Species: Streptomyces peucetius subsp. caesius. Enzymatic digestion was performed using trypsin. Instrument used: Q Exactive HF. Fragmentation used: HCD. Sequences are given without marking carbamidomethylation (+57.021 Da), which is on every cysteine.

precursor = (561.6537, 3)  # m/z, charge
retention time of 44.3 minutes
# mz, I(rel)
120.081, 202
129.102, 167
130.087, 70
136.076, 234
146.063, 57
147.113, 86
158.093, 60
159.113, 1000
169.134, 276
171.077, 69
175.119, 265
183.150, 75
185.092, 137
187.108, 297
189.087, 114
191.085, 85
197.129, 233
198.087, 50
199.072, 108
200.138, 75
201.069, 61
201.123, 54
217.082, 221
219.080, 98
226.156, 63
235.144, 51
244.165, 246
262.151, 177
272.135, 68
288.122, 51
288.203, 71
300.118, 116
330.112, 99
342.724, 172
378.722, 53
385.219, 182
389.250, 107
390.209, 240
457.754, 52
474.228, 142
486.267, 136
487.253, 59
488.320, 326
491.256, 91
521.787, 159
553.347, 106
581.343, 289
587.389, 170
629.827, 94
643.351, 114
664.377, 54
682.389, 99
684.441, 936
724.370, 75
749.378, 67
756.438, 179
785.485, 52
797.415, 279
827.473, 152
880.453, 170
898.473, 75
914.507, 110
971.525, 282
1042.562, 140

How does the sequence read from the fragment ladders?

Precursor neutral mass is 1681.939 Da (m/z 561.6537, charge state 3+).

Here is the y series, read from the C-terminus and starting from water plus a proton (19.018):
y1 175.119: +156.101 = R
y2 288.203: +113.084 = L/I
y3 389.250: +101.047 = T
y4 488.320: +99.070 = V
y5 587.389: +99.069 = V
y6 684.441: +97.052 = P
y7 785.485: +101.044 = T
MH+ exceeds the last y ion by 897.46, corresponding to a gap, not read here

b series, reading in from the N-terminus, initial value a proton (1.007):
b2 272.135: +271.128 = a gap consistent with D + R
b3 385.219: +113.084 = L/I
b5 581.343: +196.124 = a gap consistent with P + V
b6 682.389: +101.046 = T
b7 797.415: +115.026 = D

Across the two ladders, b 797.415 to the complement of y 785.485: 101.05 = T

That gives {271.128}L{196.124}TDTTPVVTLR; these steps do not settle the rest. L stands for leucine or isoleucine, which have the same mass.

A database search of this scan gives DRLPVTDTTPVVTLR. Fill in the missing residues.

The gap of 271.128 is DR, calculated 271.128.
The gap of 196.124 is PV, calculated 196.121.
Peptide mass: 1681.936 Da (calculated).

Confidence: confident, 99%
Assignments:
| m/z | ion |
|---|---|
| 684.441 | y6 |
| 488.320 | y4 |
| 581.343 | b5 |
| 797.415 | b7 |
| 175.119 | y1 |
| 390.209 | b7-H2O²⁺ |
| 385.219 | b3 |
| 342.724 | y6²⁺ |
| 587.389 | y5 |
| 880.453 | b8-H2O |
| 389.250 | y3 |
| 553.347 | a5 |
| 682.389 | b6 |
| 491.256 | b9-H2O²⁺ |
| 288.203 | y2 |
| 272.135 | b2 |
| 158.093 | y1-NH3 |
| 664.377 | b6-H2O |
| 785.485 | y7 |